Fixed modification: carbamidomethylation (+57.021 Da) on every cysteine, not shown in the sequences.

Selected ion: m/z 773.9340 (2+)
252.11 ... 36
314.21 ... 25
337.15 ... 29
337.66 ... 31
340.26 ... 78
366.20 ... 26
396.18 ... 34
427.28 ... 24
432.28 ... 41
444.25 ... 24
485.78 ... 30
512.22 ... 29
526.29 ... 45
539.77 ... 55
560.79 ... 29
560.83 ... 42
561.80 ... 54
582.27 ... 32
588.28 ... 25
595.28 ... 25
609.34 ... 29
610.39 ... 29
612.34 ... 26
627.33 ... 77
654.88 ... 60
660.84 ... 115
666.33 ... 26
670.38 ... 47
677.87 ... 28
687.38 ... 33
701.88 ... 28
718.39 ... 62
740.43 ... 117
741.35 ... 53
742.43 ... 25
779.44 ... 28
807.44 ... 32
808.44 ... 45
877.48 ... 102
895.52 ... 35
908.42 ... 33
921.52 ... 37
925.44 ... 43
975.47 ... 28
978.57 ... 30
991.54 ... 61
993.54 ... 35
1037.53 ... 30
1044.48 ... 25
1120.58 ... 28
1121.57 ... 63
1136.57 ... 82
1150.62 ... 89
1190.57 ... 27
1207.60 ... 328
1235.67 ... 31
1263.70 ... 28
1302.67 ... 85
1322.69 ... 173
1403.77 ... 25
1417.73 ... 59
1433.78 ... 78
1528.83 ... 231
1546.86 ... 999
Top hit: LILSENHLTELHK
Reliability: 99%
Modified residues: none
Calculated monoisotopic mass: 1545.8515 Da
Matched intensity: 54%
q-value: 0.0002
From protein: Leucine rich repeat containing 37 (Lrrc37, A2A9H6)
Residues: 2779-2791
Protein's organism: Mus musculus
Order taken from the database: L8-T9, H12-K13
Peak identities:
ion	m/z
int(ILS)	314.21
b3	340.26
y4	526.29
y9++	560.79
y5-H2O	609.34
y11++	660.84
b6	670.38
y6	740.43
b7	807.44
y7	877.48
y8	991.54
y9	1120.58
b10	1150.62
y10-NH3	1190.57
y10	1207.60
b11	1263.70
y11-H2O	1302.67
y12	1433.78
precursor	1546.86

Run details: Sample source (organism): Mus musculus. The sample: material: sperm from caudal epididymis; time: 8 weeks old; multiplexed genotypes: Tmem232 knockout and wild type. Enzyme: trypsin. MS used: timsTOF Pro. Fragment peaks have been charge-reduced to 1+ wherever their charge could be determined.